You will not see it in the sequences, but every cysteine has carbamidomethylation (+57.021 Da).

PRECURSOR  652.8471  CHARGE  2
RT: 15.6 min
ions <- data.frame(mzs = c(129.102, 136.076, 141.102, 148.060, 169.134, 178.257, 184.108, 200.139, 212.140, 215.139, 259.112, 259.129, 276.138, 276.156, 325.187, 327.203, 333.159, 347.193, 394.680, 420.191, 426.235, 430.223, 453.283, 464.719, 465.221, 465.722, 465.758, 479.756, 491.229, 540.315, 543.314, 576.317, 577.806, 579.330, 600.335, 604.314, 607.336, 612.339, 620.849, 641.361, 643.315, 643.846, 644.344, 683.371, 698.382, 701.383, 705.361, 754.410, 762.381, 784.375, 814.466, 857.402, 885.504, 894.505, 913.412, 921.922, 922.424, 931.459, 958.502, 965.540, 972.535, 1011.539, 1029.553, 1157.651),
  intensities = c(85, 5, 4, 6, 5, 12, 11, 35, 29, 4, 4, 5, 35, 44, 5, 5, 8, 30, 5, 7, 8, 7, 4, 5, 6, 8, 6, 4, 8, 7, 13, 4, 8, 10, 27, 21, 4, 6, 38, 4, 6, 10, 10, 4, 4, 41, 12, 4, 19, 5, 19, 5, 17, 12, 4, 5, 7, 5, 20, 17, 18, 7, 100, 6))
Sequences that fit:
- M(+15.99)KGSAITGPVAKE (0.99)
Mods: oxidation on M1
Bond coverage: 11 of 12
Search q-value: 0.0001
Organism: Homo sapiens
Fragment matches: 148.060 -> y1; 276.156 -> y2; 347.193 -> y3; 543.314 -> y5; 600.335 -> y6; 701.383 -> y7; 814.466 -> y8; 885.504 -> y9; 972.535 -> y10; 276.138 -> b2; 333.159 -> b3; 420.191 -> b4; 491.229 -> b5; 604.314 -> b6; 705.361 -> b7; 762.381 -> b8; 430.223 -> b9++; 958.502 -> b10; 479.756 -> b10++; 259.129 -> y2-NH3; 683.371 -> y7-H2O; 212.140 -> b2-CH4SO; 259.112 -> b2-NH3; 540.315 -> b6-CH4SO; 641.361 -> b7-CH4SO; 698.382 -> b8-CH4SO; 894.505 -> b10-CH4SO; 965.540 -> b11-CH4SO; 1011.539 -> b11-H2O; 576.317 -> a6; 620.849 -> prec-CH4SO++; 643.846 -> prec-H2O++; 200.139 -> internal AK; 215.139 -> internal IT; 325.187 -> internal GPVA; 644.344 -> prec-H2O++ 13C

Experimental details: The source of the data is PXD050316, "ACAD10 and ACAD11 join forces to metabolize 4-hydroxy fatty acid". Biological source: Homo sapiens. Sample conditions: material: cell lysate affinity pull-down; extract: anti-HA pull-down. Digestion of the proteins employed Glu-C. The peptide ions were fragmented by HCD; the mass spectrometer was Orbitrap Fusion Lumos.